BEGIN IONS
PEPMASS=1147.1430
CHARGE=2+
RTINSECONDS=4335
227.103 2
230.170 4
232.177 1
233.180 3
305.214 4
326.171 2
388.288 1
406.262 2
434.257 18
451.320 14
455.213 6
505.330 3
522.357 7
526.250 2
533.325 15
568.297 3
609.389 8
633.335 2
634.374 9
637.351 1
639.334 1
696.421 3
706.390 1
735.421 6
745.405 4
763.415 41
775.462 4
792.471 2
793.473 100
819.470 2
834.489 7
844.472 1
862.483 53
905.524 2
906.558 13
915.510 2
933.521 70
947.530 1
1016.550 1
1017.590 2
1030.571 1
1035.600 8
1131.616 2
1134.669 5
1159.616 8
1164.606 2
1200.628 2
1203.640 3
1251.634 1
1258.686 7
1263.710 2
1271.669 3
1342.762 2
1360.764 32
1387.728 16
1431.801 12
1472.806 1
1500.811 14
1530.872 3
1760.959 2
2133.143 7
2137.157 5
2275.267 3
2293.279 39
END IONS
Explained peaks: 227.103: internal-PE; 305.214: tag ion; 326.171: internal-PEV; 406.262: a1; 434.257: b1; 451.320: y1; 455.213: internal-PEVE; 505.330: a2; 522.357: y2; 533.325: b2; 568.297: internal-PEVEI; 609.389: y3; 634.374: b3; 696.421: y4; 735.421: a4; 745.405: b4-H2O; 763.415: b4; 775.462: y5-H2O; 793.473: y5; 834.489: a5; 844.472: b5-H2O; 862.483: b5; 905.524: a6; 906.558: y6; 915.510: b6-H2O; 933.521: b6; 1017.590: y7-H2O; 1030.571: b7; 1035.600: y7; 1131.616: a8; 1134.669: y8; 1159.616: b8; 1258.686: b9; 1263.710: y9; 1342.762: y10-H2O; 1360.764: y10; 1387.728: b10; 1431.801: y11; 1500.811: b11; 1530.872: y12; 1760.959: y14; 2293.279: p
Suggested sequence: [+304.2071]-EVTEVAPEVEIPSSAK[+304.2071] (prob. 0.99)
PTMs: a TMTpro tag on the N-terminus and a TMTpro tag on K16
Molecular formula: C89[13C]14H171N19[15N]4O34
Calculated monoisotopic mass: 2292.2710 Da
Intensity explained: 91%
Cleavages seen: 15 of 15
Source protein: Microtubule-associated protein (Map2, A0A8I6GHK9)
Location: 296-311
Neutral mass: 2292.271 Da

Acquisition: The sample was sourced from Rattus norvegicus. Recorded for this sample: material: hippocampus; time: aged (70 weeks old at start); tmt mix: ethanol gavage and water gavage rats; fraction: 16. Digest: trypsin. Acquired on Q Exactive HF.